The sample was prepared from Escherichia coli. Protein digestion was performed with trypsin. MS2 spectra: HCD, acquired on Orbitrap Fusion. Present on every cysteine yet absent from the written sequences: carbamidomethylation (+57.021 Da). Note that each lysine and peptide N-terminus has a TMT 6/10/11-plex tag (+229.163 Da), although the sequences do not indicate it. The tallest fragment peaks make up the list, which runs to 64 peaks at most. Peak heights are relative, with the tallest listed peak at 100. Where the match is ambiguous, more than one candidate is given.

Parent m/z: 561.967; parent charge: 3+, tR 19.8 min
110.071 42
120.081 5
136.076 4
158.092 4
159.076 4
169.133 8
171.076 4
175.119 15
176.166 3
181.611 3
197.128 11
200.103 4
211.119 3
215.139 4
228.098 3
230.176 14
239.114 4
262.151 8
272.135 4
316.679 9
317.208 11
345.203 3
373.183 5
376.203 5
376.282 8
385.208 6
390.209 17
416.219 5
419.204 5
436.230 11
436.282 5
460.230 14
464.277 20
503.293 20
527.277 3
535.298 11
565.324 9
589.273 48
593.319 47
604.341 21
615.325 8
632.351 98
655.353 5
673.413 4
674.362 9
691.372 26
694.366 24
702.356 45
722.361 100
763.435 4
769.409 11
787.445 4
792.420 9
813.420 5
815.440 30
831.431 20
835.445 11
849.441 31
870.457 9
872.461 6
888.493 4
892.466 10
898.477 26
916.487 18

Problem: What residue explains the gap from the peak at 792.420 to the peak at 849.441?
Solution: It works out to 57.021, which fits glycine (G) (residue mass 57.021).

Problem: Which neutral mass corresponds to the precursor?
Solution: Computed: 1682.879 Da. Method: (m/z − 1.00728) × 3.

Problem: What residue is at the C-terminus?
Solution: Arginine (R)

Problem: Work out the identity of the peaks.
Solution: 120.081 imm F, 158.092 y(1)-NH3, 159.076 int(GT), 175.119 y(1), 197.128 int(TL-H2O), 215.139 int(TL), 262.151 y(2), 373.183 y(3)-NH3, 390.209 y(3), 416.219 y(8)-H2O^2, 503.293 y(4), 604.341 y(5), 691.372 y(6), 722.361 b(4), 792.420 y(7), 831.431 y(8)-H2O, 835.445 b(5), 849.441 y(8), 892.466 b(6)

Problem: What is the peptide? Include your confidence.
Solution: SFEEIGTSTLQSR
Assignment confidence: 0.99

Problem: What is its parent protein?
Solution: Molybdenum cofactor biosynthesis protein B (moaB, P0AF00), residues 110 to 122.

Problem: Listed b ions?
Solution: b4, b5 and b6.

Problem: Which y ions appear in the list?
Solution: y1, y2, y3, y4, y5, y6, y7 and y8.